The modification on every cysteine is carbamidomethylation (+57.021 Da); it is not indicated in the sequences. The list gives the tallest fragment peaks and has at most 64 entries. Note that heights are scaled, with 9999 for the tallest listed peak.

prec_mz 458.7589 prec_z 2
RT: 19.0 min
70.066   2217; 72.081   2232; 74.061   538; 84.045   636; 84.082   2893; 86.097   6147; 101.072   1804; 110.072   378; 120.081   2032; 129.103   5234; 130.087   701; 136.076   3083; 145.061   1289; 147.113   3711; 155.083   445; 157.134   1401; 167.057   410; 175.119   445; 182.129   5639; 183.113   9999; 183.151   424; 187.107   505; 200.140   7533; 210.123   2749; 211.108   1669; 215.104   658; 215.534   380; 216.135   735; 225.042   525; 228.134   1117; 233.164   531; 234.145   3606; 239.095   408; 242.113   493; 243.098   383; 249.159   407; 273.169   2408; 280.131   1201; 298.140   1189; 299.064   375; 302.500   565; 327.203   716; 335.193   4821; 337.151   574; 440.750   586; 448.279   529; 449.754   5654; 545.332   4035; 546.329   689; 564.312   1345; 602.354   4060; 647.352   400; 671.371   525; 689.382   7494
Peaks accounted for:
147.113  y1
234.145  y2
335.193  y3
448.279  y4
545.332  y5
273.169  y5++
602.354  y6
689.382  y7
228.134  b2
129.103  y1-H2O
130.087  y1-NH3
216.135  y2-H2O
671.371  y7-H2O
210.123  b2-H2O
211.108  b2-NH3
298.140  b3-NH3
564.312  b6-H2O
101.072  a1
200.140  a2
449.754  p-H2O++
145.061  int(SG)
155.083  int(GP)
187.107  int(VS)
242.113  int(SGP)
70.066  imm P
72.081  imm V
74.061  imm T
84.045  imm Q-NH3
84.082  imm K-NH3
86.097  imm L/I
Rank 1: QVSGPLTSK (confidence 0.99)
Modifications: none
Molecular formula: C39H69N11O14
Error: +0.8 ppm
Matched intensity: 71%
Bond coverage: 7 of 8
Protein's organism: Homo sapiens
Measured neutral mass: 915.503 Da
Order not shown by the fragments: Q1-V2

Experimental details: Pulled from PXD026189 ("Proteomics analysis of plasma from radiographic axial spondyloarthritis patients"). Organism(s): Homo sapiens. Sample conditions: material: depleted plasma; treatment: adalimumab; clinical group: axial spondyloarthritis, non-responder. Proteins were cut into peptides with trypsin. Acquisition was done on Q Exactive HF.